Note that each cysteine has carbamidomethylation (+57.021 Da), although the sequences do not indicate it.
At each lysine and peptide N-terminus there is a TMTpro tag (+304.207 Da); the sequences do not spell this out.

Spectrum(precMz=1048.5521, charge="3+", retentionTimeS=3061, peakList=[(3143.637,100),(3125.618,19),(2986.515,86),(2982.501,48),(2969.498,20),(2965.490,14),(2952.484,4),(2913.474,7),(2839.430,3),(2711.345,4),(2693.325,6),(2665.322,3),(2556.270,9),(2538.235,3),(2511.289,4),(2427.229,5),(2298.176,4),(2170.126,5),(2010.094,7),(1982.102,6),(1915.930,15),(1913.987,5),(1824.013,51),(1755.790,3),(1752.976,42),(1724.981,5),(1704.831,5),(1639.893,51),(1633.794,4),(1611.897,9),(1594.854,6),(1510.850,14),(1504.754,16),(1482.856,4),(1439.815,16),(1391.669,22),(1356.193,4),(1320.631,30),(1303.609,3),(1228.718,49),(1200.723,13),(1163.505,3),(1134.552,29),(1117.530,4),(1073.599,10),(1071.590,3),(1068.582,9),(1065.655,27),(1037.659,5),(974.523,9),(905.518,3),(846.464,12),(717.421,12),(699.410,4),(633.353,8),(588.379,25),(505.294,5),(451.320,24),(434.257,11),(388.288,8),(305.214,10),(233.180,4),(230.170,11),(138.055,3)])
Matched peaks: y1 +K 451.320 | y2 +H 588.379 | y3 +E 717.421 | y4 +E 846.464 | y5 +Q 974.523 | y6 +C 1134.552 | y7 +W 1320.631 | y8 +A 1391.669 | y9 +L 1504.754 | y10 +E 1633.794 | y11 +A 1704.831 | y13 +PN 1915.930 | y15 +KY 2511.289 | b1 +E 434.257 | b2 +A 505.294 | b3 +Q 633.353 | b4 +K 1065.655 | b5 +Y 1228.718 | b7 +PN 1439.815 | b8 +A 1510.850 | b9 +E 1639.893 | b10 +L 1752.976 | b11 +A 1824.013 | b12 +W 2010.094 | b13 +C 2170.126 | b14 +Q 2298.176 | b15 +E 2427.229 | b16 +E 2556.270 | b17 +H 2693.325 | y3-H2O 699.410 | y6-NH3 1117.530 | y7-NH3 1303.609 | a4 1037.659 | a5 1200.723 | a8 1482.856 | a9 1611.897 | a10 1724.981 | a12 1982.102 | a17 2665.322 | prec 3143.637 | cleaved tag 305.214
Best candidate: EAQKYPNAELAWCQEEHK, probability 99%
Mods: only the fixed ones
Error: +0.5 ppm
Cleavages seen: 16 of 17
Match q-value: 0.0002
Precursor neutral mass: 3142.634 Da
Residues the ladder does not order: P6-N7

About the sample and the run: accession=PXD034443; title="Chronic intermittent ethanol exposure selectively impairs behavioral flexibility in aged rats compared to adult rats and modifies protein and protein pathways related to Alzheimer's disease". This sample is of Rattus norvegicus origin. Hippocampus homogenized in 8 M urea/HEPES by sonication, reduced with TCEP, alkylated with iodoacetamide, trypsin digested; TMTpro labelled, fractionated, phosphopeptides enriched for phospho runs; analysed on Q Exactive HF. Digestion of the proteins employed trypsin. Recorded on Q Exactive HF.